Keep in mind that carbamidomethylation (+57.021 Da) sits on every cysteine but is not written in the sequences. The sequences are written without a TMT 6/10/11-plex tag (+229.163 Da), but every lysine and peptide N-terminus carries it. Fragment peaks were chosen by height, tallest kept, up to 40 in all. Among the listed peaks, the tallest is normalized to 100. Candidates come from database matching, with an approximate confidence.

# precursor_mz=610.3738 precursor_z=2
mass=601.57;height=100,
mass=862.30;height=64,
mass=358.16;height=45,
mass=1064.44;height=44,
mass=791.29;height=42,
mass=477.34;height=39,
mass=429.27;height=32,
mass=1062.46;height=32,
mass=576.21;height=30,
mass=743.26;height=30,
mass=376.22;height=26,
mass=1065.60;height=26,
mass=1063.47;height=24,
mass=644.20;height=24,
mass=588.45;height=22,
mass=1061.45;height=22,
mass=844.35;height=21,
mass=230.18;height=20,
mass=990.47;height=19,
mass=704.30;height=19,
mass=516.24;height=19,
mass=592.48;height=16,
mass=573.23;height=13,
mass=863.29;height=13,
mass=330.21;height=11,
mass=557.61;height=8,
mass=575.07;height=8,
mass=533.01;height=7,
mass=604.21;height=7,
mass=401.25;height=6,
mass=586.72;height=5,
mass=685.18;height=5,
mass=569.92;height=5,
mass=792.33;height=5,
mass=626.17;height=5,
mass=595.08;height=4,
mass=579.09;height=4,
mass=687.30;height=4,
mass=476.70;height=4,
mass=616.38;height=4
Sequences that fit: {"QASQVTK": "very high, 99%"}
Modifications: only the fixed ones
Elemental formula: C47[13C]8H96N12[15N]2O16
Explained intensity: 64%
Neutral mass: 1218.733 Da
Fragment annotation: 376.22 (y(1)); 477.34 (y(2)); 576.21 (y(3)); 704.30 (y(4)); 791.29 (y(5)); 862.30 (y(6)); 358.16 (b(1)); 429.27 (b(2)); 516.24 (b(3)); 644.20 (b(4)); 743.26 (b(5)); 844.35 (b(6)); 687.30 (y(4)-17); 626.17 (b(4)-18); 330.21 (a(1)); 401.25 (a(2)); 616.38 (a(4)); 601.57 (precursor-18^2); 792.33 (y(5) isotope); 863.29 (y(6) isotope)

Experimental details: Source organism: Mus musculus. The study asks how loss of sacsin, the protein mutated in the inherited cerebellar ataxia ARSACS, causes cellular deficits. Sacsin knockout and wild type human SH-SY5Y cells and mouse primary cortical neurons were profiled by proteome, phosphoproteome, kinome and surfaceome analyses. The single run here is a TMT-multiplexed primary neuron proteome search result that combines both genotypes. Proteolysis was carried out with trypsin. Ions fragmented via CID. Fragments were measured at unit resolution, so match them within 0.5 m/z.